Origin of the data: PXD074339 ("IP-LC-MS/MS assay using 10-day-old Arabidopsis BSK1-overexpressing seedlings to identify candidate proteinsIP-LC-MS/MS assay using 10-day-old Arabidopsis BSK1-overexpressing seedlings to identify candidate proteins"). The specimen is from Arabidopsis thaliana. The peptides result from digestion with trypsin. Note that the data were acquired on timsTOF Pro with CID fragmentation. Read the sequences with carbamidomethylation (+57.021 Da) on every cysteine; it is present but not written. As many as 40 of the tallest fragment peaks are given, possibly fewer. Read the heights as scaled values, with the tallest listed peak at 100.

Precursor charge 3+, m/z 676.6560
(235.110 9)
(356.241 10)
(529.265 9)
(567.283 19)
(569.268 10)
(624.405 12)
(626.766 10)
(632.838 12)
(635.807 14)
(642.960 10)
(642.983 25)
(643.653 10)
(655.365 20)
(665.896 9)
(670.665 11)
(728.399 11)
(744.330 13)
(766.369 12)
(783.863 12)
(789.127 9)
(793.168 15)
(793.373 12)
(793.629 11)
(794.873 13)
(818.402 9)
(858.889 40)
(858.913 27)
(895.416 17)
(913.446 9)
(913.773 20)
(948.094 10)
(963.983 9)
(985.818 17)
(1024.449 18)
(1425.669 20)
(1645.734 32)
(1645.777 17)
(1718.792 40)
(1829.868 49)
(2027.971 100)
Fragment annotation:
766.369  y6
895.416  y7 +E
1024.449  y8 +E
1425.669  y12
794.873  y13^2 +Y
1645.734  y14 +G
858.889  y15^2 +A
1829.868  y16 +I
567.283  b11^2
670.665  parent-H2O^3
2027.971  parent
First choice: TPIAGYASKDEEGNCIFR
Certainty: 90%
Calculated monoisotopic mass: 2026.9418 Da; Error: +2.1 ppm; Matched intensity: 45%; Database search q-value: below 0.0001; Precursor neutral mass: 2026.946 Da; Residues the ladder does not order: T1-P2, A7-D10, G13-R18